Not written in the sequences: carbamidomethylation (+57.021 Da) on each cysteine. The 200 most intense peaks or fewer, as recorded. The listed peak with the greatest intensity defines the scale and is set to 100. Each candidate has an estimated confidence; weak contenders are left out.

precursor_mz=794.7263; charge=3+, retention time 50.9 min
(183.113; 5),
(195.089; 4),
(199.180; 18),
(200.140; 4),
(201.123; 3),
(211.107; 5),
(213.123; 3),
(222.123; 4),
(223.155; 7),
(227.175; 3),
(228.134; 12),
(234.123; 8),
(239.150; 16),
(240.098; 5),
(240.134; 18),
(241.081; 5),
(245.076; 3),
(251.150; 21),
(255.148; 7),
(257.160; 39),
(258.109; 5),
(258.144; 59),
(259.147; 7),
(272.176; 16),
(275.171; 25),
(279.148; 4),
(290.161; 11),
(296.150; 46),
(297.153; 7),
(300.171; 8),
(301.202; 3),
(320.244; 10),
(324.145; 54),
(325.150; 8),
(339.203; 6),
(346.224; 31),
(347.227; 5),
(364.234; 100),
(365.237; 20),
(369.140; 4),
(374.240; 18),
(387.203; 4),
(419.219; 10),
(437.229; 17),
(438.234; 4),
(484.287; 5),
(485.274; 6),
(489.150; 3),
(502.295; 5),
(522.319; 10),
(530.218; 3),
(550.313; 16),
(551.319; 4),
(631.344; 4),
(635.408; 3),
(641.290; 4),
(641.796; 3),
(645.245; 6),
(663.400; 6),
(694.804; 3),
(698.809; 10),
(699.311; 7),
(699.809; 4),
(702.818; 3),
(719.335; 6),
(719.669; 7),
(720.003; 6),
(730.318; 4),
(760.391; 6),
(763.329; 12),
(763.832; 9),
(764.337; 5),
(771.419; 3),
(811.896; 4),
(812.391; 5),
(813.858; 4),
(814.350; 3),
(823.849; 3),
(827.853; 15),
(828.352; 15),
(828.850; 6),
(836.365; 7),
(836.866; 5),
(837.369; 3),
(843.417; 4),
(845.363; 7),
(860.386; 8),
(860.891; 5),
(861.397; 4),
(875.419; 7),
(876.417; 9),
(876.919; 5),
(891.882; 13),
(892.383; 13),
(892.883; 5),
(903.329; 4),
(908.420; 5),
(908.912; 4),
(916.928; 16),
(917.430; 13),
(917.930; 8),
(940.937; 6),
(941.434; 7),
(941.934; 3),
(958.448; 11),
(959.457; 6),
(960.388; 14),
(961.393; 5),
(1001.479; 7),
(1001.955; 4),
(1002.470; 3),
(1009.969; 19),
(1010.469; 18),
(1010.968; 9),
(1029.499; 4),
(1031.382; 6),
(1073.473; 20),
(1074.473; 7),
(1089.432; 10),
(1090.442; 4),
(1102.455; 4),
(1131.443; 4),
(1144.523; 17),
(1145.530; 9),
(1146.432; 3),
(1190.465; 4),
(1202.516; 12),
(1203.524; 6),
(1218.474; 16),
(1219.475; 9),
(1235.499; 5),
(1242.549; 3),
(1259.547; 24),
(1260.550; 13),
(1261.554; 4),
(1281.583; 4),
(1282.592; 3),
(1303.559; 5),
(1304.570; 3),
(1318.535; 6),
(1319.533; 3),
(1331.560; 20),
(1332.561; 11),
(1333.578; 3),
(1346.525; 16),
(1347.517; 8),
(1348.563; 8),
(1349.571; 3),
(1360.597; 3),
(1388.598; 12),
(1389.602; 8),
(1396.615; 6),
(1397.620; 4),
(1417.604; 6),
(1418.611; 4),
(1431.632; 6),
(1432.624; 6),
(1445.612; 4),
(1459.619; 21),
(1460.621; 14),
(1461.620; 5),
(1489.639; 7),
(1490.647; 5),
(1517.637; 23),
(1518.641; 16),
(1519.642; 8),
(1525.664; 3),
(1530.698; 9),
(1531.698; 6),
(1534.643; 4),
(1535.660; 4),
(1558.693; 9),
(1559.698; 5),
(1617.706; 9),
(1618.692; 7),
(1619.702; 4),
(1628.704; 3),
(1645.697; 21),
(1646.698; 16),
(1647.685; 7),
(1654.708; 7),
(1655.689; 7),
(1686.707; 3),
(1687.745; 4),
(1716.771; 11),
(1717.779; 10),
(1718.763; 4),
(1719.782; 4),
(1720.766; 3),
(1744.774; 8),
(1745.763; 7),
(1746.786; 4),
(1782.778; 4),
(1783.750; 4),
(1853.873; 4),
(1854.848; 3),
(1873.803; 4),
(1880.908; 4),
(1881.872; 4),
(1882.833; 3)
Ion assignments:
mz,ion
199.180,a2
227.175,b2
257.160,y2-H2O
258.144,y2-NH3
259.147,y2-NH3 isotope
275.171,y2
346.224,b3-H2O
347.227,b3-H2O isotope
364.234,b3
365.237,b3 isotope
374.240,y3
387.203,internal WLS
437.229,internal LHW
438.234,internal LHW isotope
484.287,y4-H2O
485.274,y4-NH3
489.150,internal EEDD
502.295,y4
522.319,a4
530.218,internal DREE
550.313,b4
551.319,b4 isotope
631.344,y5
663.400,b5
702.818,y11²⁺
719.335,y17³⁺
719.669,y17³⁺ isotope
720.003,y17³⁺ 2nd isotope
760.391,y6
811.896,b13²⁺
812.391,b13²⁺ isotope
860.386,y14²⁺
860.891,y14²⁺ isotope
861.397,y14²⁺ 2nd isotope
875.419,y7
876.417,b14²⁺
876.919,b14²⁺ isotope
908.420,y15-NH3²⁺
916.928,y15²⁺
917.430,y15²⁺ isotope
917.930,y15²⁺ 2nd isotope
940.937,b15²⁺
941.434,b15²⁺ isotope
941.934,b15²⁺ 2nd isotope
1009.969,y16²⁺
1010.469,y16²⁺ isotope
1010.968,y16²⁺ 2nd isotope
1102.455,y9-NH3
Peptide candidates:
* LLHWLSLDREEDDEEQVQK [0.98]
Modified residues: none | Chemical formula: C103H160N28O37 | Calculated monoisotopic mass: 2381.1499 Da | Precursor mass error: +3.0 ppm | Intensity explained: 33% | Bond coverage: 11 of 18 | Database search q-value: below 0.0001 | Protein match: Uncharacterized protein (LMXM_22_0300, E9AVL4) | Position in protein: 211-229 | Taxon: Leishmania mexicana | Precursor neutral mass: 2381.157 Da | Residues the ladder does not order: S6-D8, R9-D12, Q18-K19

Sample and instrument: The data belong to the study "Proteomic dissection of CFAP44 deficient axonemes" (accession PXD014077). The analysed material came from Leishmania mexicana MHOM/GT/2001/U1103. Experimental condition: strain: MHOM/GT/2001/U1103 Cas9 T7; material: flagellar skeletons (axonemes) of promastigotes; genotype: parental (Cas9 T7); extract: detergent- and salt-insoluble flagellar skeleton fraction. The peptides come from proteins digested with trypsin. MS instrument: Q Exactive | fragmentation: HCD.